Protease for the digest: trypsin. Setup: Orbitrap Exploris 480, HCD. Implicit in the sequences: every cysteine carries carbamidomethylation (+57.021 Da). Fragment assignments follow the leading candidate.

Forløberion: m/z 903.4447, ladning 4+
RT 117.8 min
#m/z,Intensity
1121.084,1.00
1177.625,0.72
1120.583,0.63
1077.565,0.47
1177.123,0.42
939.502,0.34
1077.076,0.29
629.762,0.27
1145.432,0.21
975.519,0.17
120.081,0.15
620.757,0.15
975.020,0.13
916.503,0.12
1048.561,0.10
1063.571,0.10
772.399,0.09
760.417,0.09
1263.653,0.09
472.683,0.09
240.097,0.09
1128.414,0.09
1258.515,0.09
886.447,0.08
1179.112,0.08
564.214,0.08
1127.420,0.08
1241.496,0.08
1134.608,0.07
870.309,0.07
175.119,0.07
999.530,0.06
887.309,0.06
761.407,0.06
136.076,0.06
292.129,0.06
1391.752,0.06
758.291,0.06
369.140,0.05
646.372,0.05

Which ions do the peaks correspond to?
175.119 -> y1 +R, 646.372 -> y5, 760.417 -> y6 +N, 916.503 -> y8 +GV, 1063.571 -> y9 +F, 1134.608 -> y10 +A, 1263.653 -> y11 +E, 1391.752 -> y12 +K, 939.502 -> y16(2+), 975.020 -> y17(2+) +A, 1048.561 -> y18(2+) +F, 1077.076 -> y19(2+) +G, 1120.583 -> y20(2+) +S, 1177.123 -> y21(2+) +L, 758.291 -> b6, 1145.432 -> b10, 1258.515 -> b11 +I, 240.097 -> b2-17, 369.140 -> b3-17, 870.309 -> b7-17, 1127.420 -> b10-18, 1128.414 -> b10-17, 1241.496 -> b11-17, 292.129 -> internal-SGF, 120.081 -> immonium F, 975.519 -> y17(2+) iso1, 1121.084 -> y20(2+) iso1, 1177.625 -> y21(2+) iso1

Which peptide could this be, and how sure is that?
- QQEEENEGSNILSGFAPEFLKEAFGVNMQIVR (confidence 99%)

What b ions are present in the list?
b6, b10 and b11.

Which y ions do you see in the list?
y1, y5, y6, y8, y9, y10, y11, y12, y16, y17, y18, y19, y20 and y21.

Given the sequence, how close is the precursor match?
We calculate m/z 903.4425, so the error is +2.4 ppm.

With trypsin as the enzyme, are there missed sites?
After K21; 1 in total.